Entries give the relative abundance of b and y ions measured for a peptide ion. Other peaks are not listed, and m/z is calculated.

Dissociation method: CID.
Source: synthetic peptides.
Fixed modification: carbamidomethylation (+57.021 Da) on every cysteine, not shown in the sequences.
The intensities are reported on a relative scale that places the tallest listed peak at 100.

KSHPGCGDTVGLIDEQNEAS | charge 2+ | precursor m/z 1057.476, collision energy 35
353.193:6.00 "b3+"
420.173:2.00 "y4+"
548.231:4.00 "y5+"
605.288:1.00 "b12++"
661.830:1.00 "b13++"
667.298:2.00 "b6+"
677.274:3.00 "y6+"
719.343:4.00 "b14++"
724.320:3.00 "b7+"
783.865:4.00 "b15++"
792.301:10.00 "y7+"
839.346:31.01 "b8+"
847.894:14.00 "b16++"
904.915:16.00 "b17++"
905.385:13.00 "y8+"
940.394:10.00 "b9+"
949.913:4.00 "y18++"
969.437:58.01 "b18++"
993.429:9.00 "y19++"
1004.955:100.00 "b19++"
1018.469:4.00 "y9+"
1039.463:64.99 "b10+"
1075.490:8.00 "y10+"
1096.484:5.00 "b11+"
1174.559:6.00 "y11+"
1209.568:24.00 "b12+"
1275.606:11.00 "y12+"
1322.652:43.99 "b13+"
1390.633:7.00 "y13+"
1437.679:38.99 "b14+"
1447.655:1.00 "y14+"
1566.722:12.00 "b15+"
1607.685:1.00 "y15+"
1664.707:3.00 "y16+"
1694.780:4.00 "b16+"
1761.760:25.00 "y17+"
1898.818:2.00 "y18+"

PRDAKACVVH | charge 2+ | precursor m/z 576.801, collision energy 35
254.161:5.00 "b2+"
255.145:11.00 "y2+"
354.214:2.00 "y3+"
369.188:7.00 "b3+"
400.198:2.00 "b7++"
440.225:5.00 "b4+"
450.224:14.00 "y8++"
499.266:33.01 "b9++"
514.244:5.00 "y4+"
528.274:1.00 "y9++"
568.320:48.00 "b5+"
585.281:2.00 "y5+"
639.357:6.00 "b6+"
713.376:1.00 "y6+"
784.413:5.00 "y7+"
799.388:2.00 "b7+"
898.456:21.00 "b8+"
899.440:14.00 "y8+"
997.525:100.00 "b9+"

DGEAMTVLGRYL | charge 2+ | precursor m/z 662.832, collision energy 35
295.165:28.00 "y2+"
302.098:3.00 "b3+"
373.135:6.00 "b4+"
411.248:2.00 "y7++"
451.266:13.00 "y3+"
476.768:3.00 "y8++"
504.176:13.00 "b5+"
508.288:75.00 "y4+"
512.286:2.00 "y9++"
515.753:71.00 "b10++"
576.808:6.00 "y10++"
597.285:100.00 "b11++"
605.224:15.00 "b6+"
621.372:52.00 "y5+"
704.292:17.00 "b7+"
720.440:15.00 "y6+"
817.376:42.99 "b8+"
821.488:26.00 "y7+"
874.398:9.00 "b9+"
952.528:9.00 "y8+"
1023.566:7.00 "y9+"
1030.499:73.00 "b10+"
1193.562:11.00 "b11+"

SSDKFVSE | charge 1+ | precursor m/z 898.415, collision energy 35
418.193:12.00 "b4+"
481.229:1.00 "y4+"
565.262:33.01 "b5+"
609.324:7.00 "y5+"
664.330:100.00 "b6+"
724.351:5.00 "y6+"
751.362:43.99 "b7+"

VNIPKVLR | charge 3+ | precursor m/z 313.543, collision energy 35
175.119:4.00 "y1+"
194.139:5.00 "y3++"
214.119:17.00 "b2+"
258.187:3.00 "y4++"
276.679:2.00 "b5++"
288.203:7.00 "y2+"
306.713:30.00 "y5++"
327.203:2.00 "b3+"
363.255:83.98 "y6++"
382.755:4.00 "b7++"
387.271:6.00 "y3+"
420.277:100.00 "y7++"
612.419:5.00 "y5+"

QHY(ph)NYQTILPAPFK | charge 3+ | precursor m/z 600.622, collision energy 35
280.166:2.00 "y5++"
336.708:2.00 "y6++"
391.234:3.00 "y3+"
393.250:2.00 "y7++"
443.773:3.00 "y8++"
457.663:4.00 "b6++"
507.803:3.00 "y9++"
508.187:10.00 "b7++"
509.154:2.00 "b3+"
559.324:39.99 "y5+"
564.729:34.01 "b8++"
589.334:100.00 "y10++"
621.271:15.00 "b9++"
669.798:2.00 "b10++"
672.408:25.00 "y6+"
705.316:3.00 "b11++"
785.492:7.00 "y7+"
786.261:6.00 "b5+"
827.377:4.00 "b13++"
886.540:4.00 "y8+"
914.319:1.00 "b6+"
1015.367:4.00 "b7+"
1128.451:2.00 "b8+"

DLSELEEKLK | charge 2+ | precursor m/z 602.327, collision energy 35
229.118:13.00 "b2+"
260.197:5.00 "y2+"
316.150:6.00 "b3+"
380.234:2.00 "y6++"
388.292:11.00 "y3+"
444.755:2.00 "y7++"
445.193:8.00 "b4+"
472.732:3.00 "b8++"
488.271:100.00 "y8++"
517.334:22.00 "y4+"
529.274:5.00 "b9++"
544.814:50.00 "y9++"
558.277:9.00 "b5+"
646.377:40.99 "y5+"
687.320:8.00 "b6+"
759.461:46.00 "y6+"
816.362:12.00 "b7+"
888.504:29.00 "y7+"
944.457:3.00 "b8+"
975.536:79.00 "y8+"
1057.541:5.00 "b9+"

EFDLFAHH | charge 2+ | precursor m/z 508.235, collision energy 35
156.077:58.59 "y1+"
256.124:2.02 "y4++"
277.118:13.13 "b2+"
293.136:21.22 "y2+"
312.666:28.27 "y5++"
364.173:100.00 "y3+"
370.180:28.27 "y6++"
392.145:31.32 "b3+"
430.701:8.08 "b7++"
443.714:32.32 "y7++"
511.241:17.18 "y4+"
624.325:53.52 "y5+"
652.298:16.16 "b5+"
723.335:6.06 "b6+"
739.352:77.78 "y6+"
860.394:45.46 "b7+"
886.421:7.07 "y7+"

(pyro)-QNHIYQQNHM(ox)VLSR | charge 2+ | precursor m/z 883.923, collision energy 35
262.151:7.00 "y2+"
363.141:66.99 "b3+"
375.235:23.00 "y3+"
448.206:49.00 "b7++"
474.303:21.00 "y4+"
476.225:83.01 "b4+"
505.228:1.00 "b8++"
564.783:1.00 "y9++"
573.757:4.00 "b9++"
621.339:25.00 "y5+"
639.289:64.01 "b5+"
646.314:5.00 "y10++"
647.275:4.00 "b10++"
696.809:8.00 "b11++"
702.856:18.99 "y11++"
753.351:5.00 "b12++"
758.398:27.00 "y6+"
767.347:45.00 "b6+"
771.386:27.00 "y12++"
796.867:1.00 "b13++"
828.407:4.00 "y13++"
872.441:26.00 "y7+"
895.406:16.00 "b7+"
1000.499:42.99 "y8+"
1009.449:27.00 "b8+"
1128.558:62.01 "y9+"
1146.508:28.00 "b9+"
1291.621:100.00 "y10+"
1293.543:18.01 "b10+"
1392.611:18.01 "b11+"
1404.705:13.00 "y11+"
1505.695:15.00 "b12+"
1592.727:5.00 "b13+"

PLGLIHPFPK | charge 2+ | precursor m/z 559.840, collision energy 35
211.144:10.00 "b2+"
244.166:20.00 "y2+"
268.166:12.00 "b3+"
313.176:9.00 "y5++"
316.200:5.00 "b6++"
364.726:2.00 "b7++"
369.719:5.00 "y6++"
381.250:23.00 "b4+"
391.234:5.00 "y3+"
426.261:3.00 "y7++"
438.261:4.00 "b8++"
454.771:29.00 "y8++"
486.787:27.00 "b9++"
488.287:46.00 "y4+"
494.334:72.02 "b5+"
511.313:100.00 "y9++"
625.346:42.99 "y5+"
631.393:27.00 "b6+"
728.445:5.00 "b7+"
738.430:85.99 "y6+"
851.514:5.00 "y7+"
875.514:31.01 "b8+"
908.535:66.99 "y8+"
972.567:58.01 "b9+"
1021.619:6.00 "y9+"

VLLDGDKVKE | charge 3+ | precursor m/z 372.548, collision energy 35
213.160:11.00 "b2+"
338.187:4.00 "y6++"
395.701:3.00 "y7++"
452.243:100.00 "y8++"
484.792:7.00 "b9++"
508.785:31.01 "y9++"